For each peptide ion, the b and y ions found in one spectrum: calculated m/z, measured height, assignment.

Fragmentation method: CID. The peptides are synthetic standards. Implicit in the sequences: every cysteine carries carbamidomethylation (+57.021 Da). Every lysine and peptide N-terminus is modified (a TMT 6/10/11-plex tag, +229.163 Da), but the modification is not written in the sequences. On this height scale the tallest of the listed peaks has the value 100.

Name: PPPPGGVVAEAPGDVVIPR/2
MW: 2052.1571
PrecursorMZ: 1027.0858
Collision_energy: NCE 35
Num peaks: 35
327.223 2 b1
385.256 2 y3
424.276 3 b2
484.324 3 y4
583.393 100 y5
618.381 2 b4
675.403 5 b5
698.420 3 y6
732.424 11 b6
755.441 2 y7
766.925 2 y16^2
815.452 47 y17^2
831.493 20 b7
852.494 34 y8
863.978 20 y18^2
923.531 64 y9
930.561 21 b8
1001.598 14 b9
1052.573 8 y10
1123.611 17 y11
1130.641 55 b10
1201.678 45 b11
1222.679 18 y12
1321.747 6 y13
1355.752 1 b13
1378.769 8 y14
1435.790 9 y15
1470.779 59 b14
1532.843 26 y16
1569.847 3 b15
1629.896 34 y17
1668.916 6 b16
1726.949 87 y18
1782.000 9 b17
1879.053 3 b18

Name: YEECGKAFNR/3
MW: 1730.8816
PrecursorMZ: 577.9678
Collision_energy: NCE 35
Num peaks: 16
175.119 11 y1
393.234 14 b1
432.766 7 y5^2
436.230 7 y3
461.277 11 y6^2
507.267 11 y4
522.276 43 b2
541.292 61 y7^2
605.814 46 y8^2
613.318 89 b6^2
648.837 61 b7^2
651.319 46 b3
670.335 43 y9^2
722.371 86 b8^2
779.392 100 b9^2
811.349 7 b4

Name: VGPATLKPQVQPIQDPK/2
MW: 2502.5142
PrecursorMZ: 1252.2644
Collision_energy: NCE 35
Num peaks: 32
376.276 3 y1
386.260 1 b2
473.328 100 y2
554.350 2 b4
588.355 4 y3
655.398 4 b5
716.414 2 y4
725.463 2 b10^2
768.482 6 b6
789.493 8 b11^2
838.019 1 b12^2
868.527 2 y11^2
894.561 4 b13^2
925.069 1 y12^2
926.551 18 y6
958.590 4 b14^2
975.593 3 y13^2
1016.104 56 b15^2
1054.609 3 y7
1059.638 4 y15^2
1088.149 20 y16^2
1125.740 56 b7
1153.678 3 y8
1281.736 1 y9
1350.851 4 b9
1378.789 38 y10
1449.919 12 b10
1577.978 27 b11
1736.047 6 y11
1788.115 6 b13
1849.131 1 y12
1916.173 5 b14

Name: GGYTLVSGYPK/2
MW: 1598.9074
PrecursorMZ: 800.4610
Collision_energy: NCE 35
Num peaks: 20
287.192 2 b1
344.213 4 b2
376.276 10 y1
473.328 100 y2
507.276 13 b3
608.324 24 b4
636.392 10 y3
693.413 34 y4
721.408 49 b5
780.445 61 y5
820.477 43 b6
879.514 29 y6
907.509 23 b7
964.530 20 b8
992.598 12 y7
1093.646 12 y8
1127.593 59 b9
1224.646 1 b10
1256.709 2 y9
1313.730 3 y10

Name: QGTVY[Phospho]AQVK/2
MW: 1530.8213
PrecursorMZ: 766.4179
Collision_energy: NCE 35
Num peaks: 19
358.229 53 b1
376.276 100 y1
415.250 18 b2
475.344 32 y2
508.773 2 y6^2
516.298 21 b3
559.296 1 y7^2
587.807 10 y8^2
603.403 16 y3
615.366 22 b4
674.440 20 y4
858.396 7 b5
917.469 30 y5
929.433 10 b6
1016.538 22 y6
1057.492 21 b7
1117.586 19 y7
1156.560 74 b8
1174.607 38 y8

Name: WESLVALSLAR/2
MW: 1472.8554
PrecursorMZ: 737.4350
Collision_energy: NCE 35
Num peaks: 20
246.156 3 y2
359.240 4 y3
416.250 40 b1
446.272 15 y4
529.814 1 y10^2
545.292 77 b2
559.356 17 y5
630.393 36 y6
632.324 39 b3
729.462 44 y7
745.408 48 b4
842.546 21 y8
844.477 73 b5
915.514 73 b6
929.578 100 y9
1028.598 37 b7
1058.620 79 y10
1115.630 20 b8
1228.714 4 b9
1299.751 25 b10

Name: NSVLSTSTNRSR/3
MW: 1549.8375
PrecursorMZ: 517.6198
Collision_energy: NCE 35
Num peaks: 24
175.119 23 y1
262.151 17 y2
266.651 7 y4^2
317.175 7 y5^2
344.213 17 b1
360.691 20 y6^2
411.215 20 y7^2
418.252 3 y3
431.245 47 b2
454.731 20 y8^2
511.273 7 y9^2
530.314 100 b3
532.295 33 y4
560.807 7 y10^2
604.323 40 y11^2
633.343 17 y5
643.398 63 b4
645.354 63 b10^2
688.870 53 b11^2
720.375 10 y6
730.430 30 b5
821.422 7 y7
831.477 10 b6
908.454 3 y8

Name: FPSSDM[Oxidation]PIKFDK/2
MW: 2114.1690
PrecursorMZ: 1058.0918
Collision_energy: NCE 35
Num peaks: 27
376.276 56 y1
377.239 30 b1
474.291 2 b2
491.303 7 y2
561.323 2 b3
603.387 4 y6^2
638.371 9 y3
648.355 4 b4
676.904 12 y7^2
763.382 99 b5
777.934 1 y9^2
812.944 4 b10^2
869.976 54 y11^2
870.458 100 b11^2
910.418 10 b6
995.629 14 y4
1108.713 2 y5
1120.555 5 b8
1205.766 20 y6
1352.801 52 y7
1467.828 3 y8
1477.812 8 b9
1554.860 2 y9
1624.881 7 b10
1641.892 1 y10
1738.945 33 y11
1739.908 66 b11

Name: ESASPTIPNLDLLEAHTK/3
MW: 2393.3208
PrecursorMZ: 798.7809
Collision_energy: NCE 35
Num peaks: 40
307.695 4 y3^2
343.213 5 y4^2
359.213 2 b1
376.276 15 y1
407.735 3 y5^2
446.245 2 b2
464.277 3 y6^2
477.323 24 y2
517.282 6 b3
520.819 11 y7^2
578.332 2 y8^2
604.314 17 b4
614.382 34 y3
634.874 2 y9^2
685.419 24 y4
691.896 1 y10^2
701.367 1 b5
740.422 25 y11^2
802.414 4 b6
814.462 21 y5
847.488 3 y13^2
896.014 9 y14^2
915.498 100 b7
927.546 13 y6
939.530 5 y15^2
959.510 10 b16^2
975.049 3 y16^2
1010.033 15 b17^2
1012.551 1 b8
1018.565 3 y17^2
1040.630 10 y7
1126.594 3 b9
1155.657 7 y8
1239.678 3 b10
1354.705 10 b11
1467.789 2 b12
1479.837 8 y11
1580.873 2 b13
1709.916 2 b14
1780.953 4 b15